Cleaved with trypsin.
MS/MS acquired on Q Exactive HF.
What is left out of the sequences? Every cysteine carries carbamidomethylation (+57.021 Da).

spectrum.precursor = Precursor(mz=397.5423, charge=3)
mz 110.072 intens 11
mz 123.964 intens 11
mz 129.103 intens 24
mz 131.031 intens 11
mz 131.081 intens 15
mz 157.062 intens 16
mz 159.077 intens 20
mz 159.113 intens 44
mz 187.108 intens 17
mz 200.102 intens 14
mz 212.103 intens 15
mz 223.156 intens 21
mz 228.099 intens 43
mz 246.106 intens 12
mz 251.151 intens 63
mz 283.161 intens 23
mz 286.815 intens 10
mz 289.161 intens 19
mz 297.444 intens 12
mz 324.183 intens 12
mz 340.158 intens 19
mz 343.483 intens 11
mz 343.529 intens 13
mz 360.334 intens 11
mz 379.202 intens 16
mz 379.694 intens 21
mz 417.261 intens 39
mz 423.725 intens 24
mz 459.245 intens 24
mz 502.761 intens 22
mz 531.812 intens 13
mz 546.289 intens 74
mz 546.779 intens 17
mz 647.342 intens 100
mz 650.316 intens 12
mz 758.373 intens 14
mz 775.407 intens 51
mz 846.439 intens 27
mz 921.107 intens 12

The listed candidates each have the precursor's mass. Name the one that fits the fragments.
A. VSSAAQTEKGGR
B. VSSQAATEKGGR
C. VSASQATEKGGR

The answer is A. Ion matches (b and y): 11 for A, 8 for B and 9 for C.

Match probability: 0.99
Peak identities: 647.34 is y6, 546.29 is y5, 775.41 is y7, 159.11 is a2, 417.26 is y4, 846.44 is y8, 459.25 is y9 2+, 423.73 is y8 2+, 502.76 is y10 2+, 379.69 is y7-NH3 2+, 159.08 is SA internal, 289.16 is y3, 187.11 is b2, 379.20 is y7-H2O 2+, 131.08 is SA-CO internal, 758.37 is y7-NH3, 200.10 is AQ internal, 324.18 is y6 2+